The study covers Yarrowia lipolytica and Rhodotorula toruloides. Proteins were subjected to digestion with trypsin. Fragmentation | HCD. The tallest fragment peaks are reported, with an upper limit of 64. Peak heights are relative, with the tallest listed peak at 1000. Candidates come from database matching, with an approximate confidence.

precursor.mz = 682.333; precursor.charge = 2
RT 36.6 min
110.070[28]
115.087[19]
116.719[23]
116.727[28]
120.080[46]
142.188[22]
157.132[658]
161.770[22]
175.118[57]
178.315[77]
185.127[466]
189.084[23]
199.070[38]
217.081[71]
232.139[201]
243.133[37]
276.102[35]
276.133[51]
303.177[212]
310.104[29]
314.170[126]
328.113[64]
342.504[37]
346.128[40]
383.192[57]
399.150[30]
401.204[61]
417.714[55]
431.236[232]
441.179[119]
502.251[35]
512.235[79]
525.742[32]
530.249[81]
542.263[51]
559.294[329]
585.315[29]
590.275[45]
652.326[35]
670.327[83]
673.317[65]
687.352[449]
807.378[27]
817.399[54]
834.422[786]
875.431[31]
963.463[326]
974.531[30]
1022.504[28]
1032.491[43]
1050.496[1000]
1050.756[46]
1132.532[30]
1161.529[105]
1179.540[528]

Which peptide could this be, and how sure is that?
ALESQ(+0.98)FQQQAGR
Confidence: almost certain

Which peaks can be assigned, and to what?
  1050.496 y_9
  834.422 y_7
  157.132 a_2
  1179.540 y_10
  185.127 b_2
  687.352 y_6
  559.294 y_5
  963.463 y_8
  431.236 y_4
  303.177 y_3
  232.139 y_2
  314.170 b_3
  1161.529 y_10-H2O
  670.327 y_6-NH3
  530.249 b_5
  512.235 b_5-H2O
  217.081 internal ES
  401.204 b_4
  175.118 y_1
  383.192 b_4-H2O
  417.714 y_7(2+)
  817.399 y_7-NH3
  276.133 internal FQ
  542.263 y_5-NH3
  120.080 F immonium
  590.275 y_10(2+)
  1032.491 y_9-H2O
  199.070 internal ES-H2O
  243.133 internal LE
  502.251 a_5
  1132.532 b_10

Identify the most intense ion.
Peak at m/z 1050.496, assigned y_9: the last 9 residues (SQFQQQAGR), charge 1+.

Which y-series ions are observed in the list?
y1, y2, y3, y4, y5, y6, y7, y8, y9 and y10.

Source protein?
Sulfate adenylyltransferase (MET3, A0A061AY81, Rhodotorula toruloides), residues 416 to 427 (shared; other genes: 1).